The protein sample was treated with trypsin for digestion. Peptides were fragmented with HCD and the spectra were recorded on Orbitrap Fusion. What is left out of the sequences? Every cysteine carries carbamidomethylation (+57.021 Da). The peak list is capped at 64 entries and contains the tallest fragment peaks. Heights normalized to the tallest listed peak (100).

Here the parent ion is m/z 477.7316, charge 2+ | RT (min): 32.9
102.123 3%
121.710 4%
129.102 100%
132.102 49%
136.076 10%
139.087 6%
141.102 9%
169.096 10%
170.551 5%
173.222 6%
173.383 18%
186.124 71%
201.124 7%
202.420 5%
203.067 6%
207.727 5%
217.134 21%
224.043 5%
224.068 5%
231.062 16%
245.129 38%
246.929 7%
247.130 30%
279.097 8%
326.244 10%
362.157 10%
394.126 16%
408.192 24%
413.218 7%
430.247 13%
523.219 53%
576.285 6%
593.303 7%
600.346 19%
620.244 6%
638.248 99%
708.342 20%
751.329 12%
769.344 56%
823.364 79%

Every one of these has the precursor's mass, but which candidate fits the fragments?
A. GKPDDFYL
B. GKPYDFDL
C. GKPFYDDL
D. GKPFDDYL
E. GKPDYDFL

C, namely GKPFYDDL.

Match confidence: 98%
Peak identities: y1 at 132.102; imm(Y) at 136.076; b2-NH3 at 169.096; b2 at 186.124; internal DD-CO at 203.067; internal PF-CO at 217.134; internal DD at 231.062; internal PF at 245.129; y2 at 247.130; internal YD at 279.097; y3 at 362.157; internal YDD at 394.126; internal PFY at 408.192; b4-NH3 at 413.218; b4 at 430.247; internal PFYD at 523.219; b5-NH3 at 576.285; b5 at 593.303; internal PFYDD at 638.248; b6 at 708.342; y6-H2O at 751.329; y6 at 769.344; b7 at 823.364